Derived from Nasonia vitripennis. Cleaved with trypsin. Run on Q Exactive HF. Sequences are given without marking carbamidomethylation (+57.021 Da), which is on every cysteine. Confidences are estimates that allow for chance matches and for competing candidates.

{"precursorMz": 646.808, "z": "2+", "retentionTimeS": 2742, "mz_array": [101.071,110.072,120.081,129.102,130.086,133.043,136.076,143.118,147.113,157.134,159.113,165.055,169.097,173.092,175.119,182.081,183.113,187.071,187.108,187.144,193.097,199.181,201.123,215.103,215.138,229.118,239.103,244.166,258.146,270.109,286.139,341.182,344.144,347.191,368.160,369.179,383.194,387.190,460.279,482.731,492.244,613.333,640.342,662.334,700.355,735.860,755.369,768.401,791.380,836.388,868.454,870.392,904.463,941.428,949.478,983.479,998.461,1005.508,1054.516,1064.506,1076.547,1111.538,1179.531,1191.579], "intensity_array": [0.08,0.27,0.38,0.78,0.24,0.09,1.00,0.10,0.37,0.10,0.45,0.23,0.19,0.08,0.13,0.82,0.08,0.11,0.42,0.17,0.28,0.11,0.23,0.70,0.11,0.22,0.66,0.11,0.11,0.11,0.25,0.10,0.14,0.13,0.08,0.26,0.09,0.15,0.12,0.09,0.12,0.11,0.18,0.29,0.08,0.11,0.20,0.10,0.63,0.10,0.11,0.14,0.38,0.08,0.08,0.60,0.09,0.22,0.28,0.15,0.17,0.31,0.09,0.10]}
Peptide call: IDDIRSPADAGY, secure
Mods: none
Share of listed intensity explained: 34%
Cleavages seen: 9 of 11
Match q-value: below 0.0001
Protein: T-complex protein 1 subunit epsilon (100115898, A0A7M7G6V9)
Protein positions: 531-542
Organism: Nasonia vitripennis
Identified fragments: {"imm(Y)": 136.076, "y1+": 182.081, "a2+": 201.123, "b2+": 229.118, "y2+": 239.103, "b3+": 344.144, "b9++": 492.244, "b5+": 613.333, "y8+": 836.388, "b8+": 868.454, "y9+": 949.478, "b9+": 983.479, "b10+": 1054.516, "y10+": 1064.506, "b11+": 1111.538, "y11+": 1179.531}
Likely also present: VDATIESDLAEK, 2+, precursor 645.82. Ions: y1+ 147.113, b2+ 215.103, b3+ 286.139, y3+ 347.191, b4+ 387.190, y4+ 460.279, y6+ 662.334, y7+ 791.380, y8+ 904.463, y9+ 1005.508, y10+ 1076.547, y11+ 1191.579